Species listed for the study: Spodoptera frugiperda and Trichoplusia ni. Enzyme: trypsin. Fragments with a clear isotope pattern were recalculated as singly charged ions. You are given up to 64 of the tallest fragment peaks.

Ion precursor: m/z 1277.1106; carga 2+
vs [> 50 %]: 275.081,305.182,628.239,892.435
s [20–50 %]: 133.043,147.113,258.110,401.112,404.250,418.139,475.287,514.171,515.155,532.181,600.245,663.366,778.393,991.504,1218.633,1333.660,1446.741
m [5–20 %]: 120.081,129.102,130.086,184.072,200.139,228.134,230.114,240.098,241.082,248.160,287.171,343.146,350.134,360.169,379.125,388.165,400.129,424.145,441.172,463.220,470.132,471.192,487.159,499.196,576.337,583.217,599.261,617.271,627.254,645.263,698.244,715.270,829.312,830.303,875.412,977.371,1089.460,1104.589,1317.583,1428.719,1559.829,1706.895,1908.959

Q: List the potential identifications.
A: {"QEC(cam)NISDFILDNLVNDSTAVGTK": "99%"}

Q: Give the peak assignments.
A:
120.081 → Imm-F
129.102 → y1-H2O
130.086 → y1-NH3
133.043 → Imm-C(cam)
147.113 → y1
200.139 → NI-CO internal
228.134 → NI internal
230.114 → a2
240.098 → b2-H2O
241.082 → b2-NH3
248.160 → y2
258.110 → b2
275.081 → C(cam)N internal
287.171 → y3-H2O
305.182 → y3
350.134 → SDF internal
388.165 → C(cam)NI internal
400.129 → b3-H2O
401.112 → b3-NH3
404.250 → y4
418.139 → b3
463.220 → ISDF internal
475.287 → y5
514.171 → b4-H2O
515.155 → b4-NH3
532.181 → b4
576.337 → y6
617.271 → a5
627.254 → b5-H2O
628.239 → b5-NH3
645.263 → b5
663.366 → y7
715.270 → b6-NH3
778.393 → y8
829.312 → b7-H2O
830.303 → b7-NH3
875.412 → y9-NH3
892.435 → y9
977.371 → b8-NH3
991.504 → y10
1089.460 → b9-H2O
1104.589 → y11
1218.633 → y12
1317.583 → b11-H2O
1333.660 → y13
1446.741 → y14
1559.829 → y15
1706.895 → y16
1908.959 → y18